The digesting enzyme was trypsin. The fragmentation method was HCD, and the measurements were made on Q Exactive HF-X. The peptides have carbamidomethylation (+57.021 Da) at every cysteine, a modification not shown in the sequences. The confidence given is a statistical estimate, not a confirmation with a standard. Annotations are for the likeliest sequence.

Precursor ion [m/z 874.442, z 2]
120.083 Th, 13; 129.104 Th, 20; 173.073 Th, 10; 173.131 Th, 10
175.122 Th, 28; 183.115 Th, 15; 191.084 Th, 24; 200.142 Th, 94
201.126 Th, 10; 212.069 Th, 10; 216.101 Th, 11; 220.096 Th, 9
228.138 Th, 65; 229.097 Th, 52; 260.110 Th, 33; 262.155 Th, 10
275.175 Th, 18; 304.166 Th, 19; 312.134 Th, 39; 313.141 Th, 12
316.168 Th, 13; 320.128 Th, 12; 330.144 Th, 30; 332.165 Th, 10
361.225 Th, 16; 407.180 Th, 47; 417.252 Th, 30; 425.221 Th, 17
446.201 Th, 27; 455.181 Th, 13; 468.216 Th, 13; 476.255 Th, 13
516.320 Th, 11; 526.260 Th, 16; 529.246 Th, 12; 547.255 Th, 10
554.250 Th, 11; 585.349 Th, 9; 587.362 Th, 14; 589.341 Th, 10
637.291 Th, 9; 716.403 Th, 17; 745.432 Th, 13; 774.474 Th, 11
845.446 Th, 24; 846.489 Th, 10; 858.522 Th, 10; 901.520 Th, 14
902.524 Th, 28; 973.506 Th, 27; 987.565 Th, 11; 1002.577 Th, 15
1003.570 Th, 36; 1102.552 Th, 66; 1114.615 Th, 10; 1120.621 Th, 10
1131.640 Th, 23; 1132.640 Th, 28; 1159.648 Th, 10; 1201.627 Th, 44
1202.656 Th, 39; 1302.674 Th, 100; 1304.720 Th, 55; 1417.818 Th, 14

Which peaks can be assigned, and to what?
y1 175.122, y2 304.166, y3 417.252, y4 516.320, y5 587.362, y6 716.403, y7 845.446, y8 973.506, y9 1102.552, y10 1201.627, y11 1302.674, b2 228.138, b4 547.255, b4-18 529.246, a2 200.142, internal-TV-28 173.131, internal-TV-18 183.115, internal-TV 201.126, internal-W[+31.9898]T 320.128, internal-LW[+31.9898] 332.165

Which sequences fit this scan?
{"NLW[+31.9898]TVEQEEAVIER": "90%"}

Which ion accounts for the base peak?
mz=1302.674; ion=y11; description=the last 11 residues (TVEQEEAVIER), charge 1+

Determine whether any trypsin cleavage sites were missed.
None.